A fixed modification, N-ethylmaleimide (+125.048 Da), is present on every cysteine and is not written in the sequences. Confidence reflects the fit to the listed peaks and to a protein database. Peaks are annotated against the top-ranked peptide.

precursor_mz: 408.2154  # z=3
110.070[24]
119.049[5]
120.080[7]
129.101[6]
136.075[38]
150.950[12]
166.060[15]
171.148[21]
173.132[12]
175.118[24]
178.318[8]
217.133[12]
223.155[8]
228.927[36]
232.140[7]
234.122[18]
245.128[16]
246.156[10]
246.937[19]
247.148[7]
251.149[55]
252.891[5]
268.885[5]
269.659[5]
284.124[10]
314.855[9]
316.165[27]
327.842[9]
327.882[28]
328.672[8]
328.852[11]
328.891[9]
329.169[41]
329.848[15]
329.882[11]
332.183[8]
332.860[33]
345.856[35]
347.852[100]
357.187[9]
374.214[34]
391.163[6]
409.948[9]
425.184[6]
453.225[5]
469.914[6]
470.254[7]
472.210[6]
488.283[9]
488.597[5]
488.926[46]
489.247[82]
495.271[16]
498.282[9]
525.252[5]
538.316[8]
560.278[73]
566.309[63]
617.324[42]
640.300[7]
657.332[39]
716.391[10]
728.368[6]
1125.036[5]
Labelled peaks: 175.118 = y1; 246.156 = y2; 374.214 = y3; 560.278 = y5; 657.332 = y6; 329.169 = y6^2; 728.368 = y7; 251.149 = b2; 495.271 = b4; 566.309 = b5; 332.183 = b6^2; 357.187 = y3-NH3; 472.210 = y4-NH3; 640.300 = y6-NH3; 716.391 = b7-H2O; 223.155 = a2; 538.316 = a5; 217.133 = int PF-CO; 245.128 = int PF; 284.124 = int PAD; 316.165 = int PFA; 453.225 = int HPFA; 110.070 = imm(H); 120.080 = imm(F)
Peptide candidates:
* IHPFAPADQAR, firm, 99%
Elemental formula: C55H83N17O15
Monoisotopic mass: 1221.6255 Da
Bonds covered: 7 of 10
Neutral mass: 1221.624 Da
Order not fixed by the main ion series: I1-H2, P3-F4, A7-D8

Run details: Organisms in this study: Yarrowia lipolytica and Rhodotorula toruloides. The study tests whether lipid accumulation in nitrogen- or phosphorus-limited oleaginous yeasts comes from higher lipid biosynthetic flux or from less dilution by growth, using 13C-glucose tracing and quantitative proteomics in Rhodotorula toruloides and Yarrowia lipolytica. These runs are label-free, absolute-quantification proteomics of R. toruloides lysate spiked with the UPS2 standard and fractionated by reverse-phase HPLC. Sample conditions: strain: IFO0880; material: cells; method: label-free data-dependent acquisition, Orbitrap Fusion Lumos. The proteins were cleaved with trypsin. The technique used to fragment the peptides was HCD.